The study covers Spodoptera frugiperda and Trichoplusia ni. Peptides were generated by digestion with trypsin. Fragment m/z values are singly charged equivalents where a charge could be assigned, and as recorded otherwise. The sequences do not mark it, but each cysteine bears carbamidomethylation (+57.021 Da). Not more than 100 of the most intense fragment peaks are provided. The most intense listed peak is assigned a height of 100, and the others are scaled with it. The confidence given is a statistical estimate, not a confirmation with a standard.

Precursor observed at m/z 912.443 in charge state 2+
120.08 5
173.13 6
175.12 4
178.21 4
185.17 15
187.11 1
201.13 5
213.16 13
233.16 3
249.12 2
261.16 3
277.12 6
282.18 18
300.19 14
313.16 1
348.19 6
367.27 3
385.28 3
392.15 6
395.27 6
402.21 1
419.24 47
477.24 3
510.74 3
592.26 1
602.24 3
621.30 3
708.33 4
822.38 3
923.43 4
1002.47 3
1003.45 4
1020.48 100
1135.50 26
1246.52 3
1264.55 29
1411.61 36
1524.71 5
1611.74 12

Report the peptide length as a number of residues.
The peptide has 16 residues.

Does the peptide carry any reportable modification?
None to report.

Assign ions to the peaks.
[(120.08, "Imm-F"), (173.13, "SL-CO internal"), (175.12, "y1"), (185.17, "a2"), (187.11, "VS internal"), (201.13, "SL internal"), (213.16, "b2"), (233.16, "LF-CO internal"), (249.12, "FE-CO internal"), (261.16, "LF internal"), (277.12, "FE internal"), (282.18, "b3-H2O"), (300.19, "b3"), (348.19, "SLF internal"), (392.15, "FED internal"), (395.27, "b4-H2O"), (402.21, "y3-NH3"), (419.24, "y3"), (477.24, "SLFE internal"), (510.74, "y9^2"), (602.24, "PTNSSD internal"), (621.30, "y5"), (708.33, "y6"), (822.38, "y7"), (923.43, "y8"), (1002.47, "y9-H2O"), (1003.45, "y9-NH3"), (1020.48, "y9"), (1135.50, "y10"), (1264.55, "y11"), (1411.61, "y12"), (1524.71, "y13"), (1611.74, "y14")]

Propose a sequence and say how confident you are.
{"IVSLFEDPTNSSDPFR": "99%"}

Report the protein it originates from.
Origin recognition complex subunit 1 (LOC113503165, A0A7E5WJC7, Trichoplusia ni), residues 68 to 83; number of other genes with the same peptide: 1.

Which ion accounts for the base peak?
m/z 1020.48 = y9; the last 9 residues (PTNSSDPFR), charge 1+.

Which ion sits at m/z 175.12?
The peak at m/z 175.12 is y1: the last residue (R), charge 1+.